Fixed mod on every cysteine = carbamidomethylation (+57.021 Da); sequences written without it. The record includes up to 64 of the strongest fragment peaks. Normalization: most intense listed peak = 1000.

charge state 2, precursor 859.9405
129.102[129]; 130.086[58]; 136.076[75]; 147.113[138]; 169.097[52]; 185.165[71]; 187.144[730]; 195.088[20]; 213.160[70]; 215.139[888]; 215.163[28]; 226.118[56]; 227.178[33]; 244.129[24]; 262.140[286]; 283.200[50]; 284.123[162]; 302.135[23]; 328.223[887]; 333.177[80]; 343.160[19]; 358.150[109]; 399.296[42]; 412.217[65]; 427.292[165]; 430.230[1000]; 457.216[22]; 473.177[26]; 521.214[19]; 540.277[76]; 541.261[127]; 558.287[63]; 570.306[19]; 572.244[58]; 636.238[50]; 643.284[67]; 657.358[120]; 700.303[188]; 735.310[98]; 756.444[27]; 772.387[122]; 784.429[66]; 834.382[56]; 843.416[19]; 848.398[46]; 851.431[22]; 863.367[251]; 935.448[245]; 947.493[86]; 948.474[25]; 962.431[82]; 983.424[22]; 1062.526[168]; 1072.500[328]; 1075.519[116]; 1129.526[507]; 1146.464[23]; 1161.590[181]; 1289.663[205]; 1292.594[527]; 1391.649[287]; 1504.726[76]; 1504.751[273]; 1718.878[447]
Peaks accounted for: 147.113 is y1, 262.140 is y2, 333.177 is y3, 430.230 is y4, 558.287 is y5, 657.358 is y6, 772.387 is y7, 935.448 is y8, 1072.500 is y9, 1129.526 is y10, 1292.594 is y11, 1391.649 is y12, 1504.751 is y13, 215.139 is b2, 328.223 is b3, 427.292 is b4, 784.429 is b7, 947.493 is b8, 1062.526 is b9, 1161.590 is b10, 1289.663 is b11, 129.102 is y1-H2O, 130.086 is y1-NH3, 244.129 is y2-H2O, 412.217 is y4-H2O, 540.277 is y5-H2O, 541.261 is y5-NH3, 187.144 is a2, 399.296 is a4, 756.444 is a7, 851.431 is p-NH3++, 1718.878 is p, 169.097 is internal PA, 185.165 is internal LV-CO, 195.088 is internal GH, 213.160 is internal LV, 226.118 is internal QP, 227.178 is internal IL, 284.123 is internal PAD, 343.160 is internal DVQ, 358.150 is internal YGH, 473.177 is internal GHYD, 521.214 is internal YGHY, 136.076 is Imm-Y
Suggested sequence: TILVYGHYDVQPADK, 0.99
Modifications: none
Molecular formula: C79H119N19O24
Monoisotopic mass: 1717.8675 Da
Mass error: -0.6 ppm
Intensity explained: 87%
From protein: Peptidase M20 dimerisation domain-containing protein (BJF96_g7025, A0A2J8DQE1)
Residues: 92-106
Organism: Verticillium dahliae
Precursor neutral mass: 1717.866 Da

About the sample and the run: Sample species: Verticillium dahliae JR2. The protein sample was treated with trypsin for digestion. Spectrometer: Q Exactive HF. Peaks come from MaxQuant's processed lists, in which most multiply charged fragments are given as 1+.